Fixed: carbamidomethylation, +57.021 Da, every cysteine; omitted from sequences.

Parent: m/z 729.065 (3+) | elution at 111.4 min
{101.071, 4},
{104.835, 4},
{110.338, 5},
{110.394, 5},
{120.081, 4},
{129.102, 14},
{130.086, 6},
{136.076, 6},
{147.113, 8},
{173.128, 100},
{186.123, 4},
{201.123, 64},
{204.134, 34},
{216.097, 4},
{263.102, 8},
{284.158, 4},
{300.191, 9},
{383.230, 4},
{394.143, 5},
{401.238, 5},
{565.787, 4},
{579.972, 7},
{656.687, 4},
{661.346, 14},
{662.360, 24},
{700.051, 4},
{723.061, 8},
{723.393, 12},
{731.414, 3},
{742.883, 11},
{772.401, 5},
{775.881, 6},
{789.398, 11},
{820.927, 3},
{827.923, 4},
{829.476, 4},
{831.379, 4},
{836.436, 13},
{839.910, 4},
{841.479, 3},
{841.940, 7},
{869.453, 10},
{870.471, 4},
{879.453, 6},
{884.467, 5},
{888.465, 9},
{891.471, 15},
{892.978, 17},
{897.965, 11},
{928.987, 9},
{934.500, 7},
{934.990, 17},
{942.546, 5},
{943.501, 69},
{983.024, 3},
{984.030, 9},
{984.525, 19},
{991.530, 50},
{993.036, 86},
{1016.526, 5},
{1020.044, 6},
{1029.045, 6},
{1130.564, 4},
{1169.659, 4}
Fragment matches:
mz,ion
147.113,y1 +K
204.134,y2 +G
661.346,y5 +RWD
789.398,y6 +Q
888.465,y7 +V
1016.526,y8 +Q
1130.564,y9 +N
565.787,y9(2+)
772.401,y13(2+)
836.436,y14(2+) +Q
892.978,y15(2+) +L
943.501,y16(2+) +T
993.036,y17(2+) +V
662.360,y17(3+)
700.051,y18(3+) +I
201.123,b2 +SI
300.191,b3 +V
401.238,b4 +T
1169.659,b11
991.530,b17(2+)
1020.044,b18(2+) +G
129.102,y1-H2O
130.086,y1-NH3
186.123,y2-H2O
827.923,y14-NH3(2+)
884.467,y15-NH3(2+)
934.500,y16-H2O(2+)
934.990,y16-NH3(2+)
984.030,y17-H2O(2+)
984.525,y17-NH3(2+)
383.230,b4-H2O
983.024,b17-NH3(2+)
173.128,a2
723.061,precursor-H2O(3+)
723.393,precursor-NH3(3+)
101.071,Imm-Q
Possible identities:
1. SIVTLQRGSLNQVQRWDGK 99%
Molecular formula: C94H157N31O29
Explained intensity: 80%
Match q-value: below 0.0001
Residues the ladder does not order: R7-L10, R15-D17

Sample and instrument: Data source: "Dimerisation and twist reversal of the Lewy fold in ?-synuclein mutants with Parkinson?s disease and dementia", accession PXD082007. The biological material was derived from Homo sapiens. Experimental condition: material: brain; extract: sarkosyl-insoluble fraction; clinical group: Parkinson's disease; method: label-free LC-MS/MS, Q Exactive Plus. The proteins were cleaved with trypsin. These are HCD spectra.